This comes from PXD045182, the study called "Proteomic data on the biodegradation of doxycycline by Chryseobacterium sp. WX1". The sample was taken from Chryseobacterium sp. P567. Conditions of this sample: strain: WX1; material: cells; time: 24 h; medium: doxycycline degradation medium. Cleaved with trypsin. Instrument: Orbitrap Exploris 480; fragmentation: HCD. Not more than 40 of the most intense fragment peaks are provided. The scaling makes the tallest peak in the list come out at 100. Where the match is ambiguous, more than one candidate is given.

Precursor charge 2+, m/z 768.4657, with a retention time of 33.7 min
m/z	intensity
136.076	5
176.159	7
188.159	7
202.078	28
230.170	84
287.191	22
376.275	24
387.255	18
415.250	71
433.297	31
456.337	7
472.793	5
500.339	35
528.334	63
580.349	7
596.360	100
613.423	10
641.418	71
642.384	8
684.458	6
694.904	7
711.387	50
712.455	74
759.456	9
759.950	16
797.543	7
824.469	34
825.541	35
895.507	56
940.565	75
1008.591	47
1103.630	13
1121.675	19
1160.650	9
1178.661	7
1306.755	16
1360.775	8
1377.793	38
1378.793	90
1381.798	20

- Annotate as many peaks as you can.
  - 596.360: y3
- 230.170: tag ion
- 940.565: b7
- 712.455: b5
- 641.418: b4
- 415.250: b2
- 528.334: b3
- 895.507: y6
- 711.387: y4
- 1008.591: y7
- 825.541: b6
- 500.339: a3
- 824.469: y5
- 433.297: y2
- 376.275: y1
- 287.191: b1
- 1121.675: y8
- 387.255: a2
- 759.950: p-NH3^2+
- 1103.630: b8
- 613.423: a4
- 759.456: p-H2O^2+
- 1160.650: b9
- 797.543: a6
- 684.458: a5
- 136.076: Imm-Y

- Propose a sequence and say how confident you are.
  - [TMT6plex]-GQILAIDYGK[TMT6plex] [0.99]

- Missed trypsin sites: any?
  It has none.

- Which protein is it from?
  Putative pre-16S rRNA nuclease (ruvX, A0A4U8VPF6, Chryseobacterium indologenes), residues 2 to 11; it is shared, with other genes numbering 3.

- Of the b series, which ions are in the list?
  b1, b2, b3, b4, b5, b6, b7, b8 and b9.

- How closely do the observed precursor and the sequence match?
  Calculation gives m/z 768.4635, hence an error of +2.8 ppm.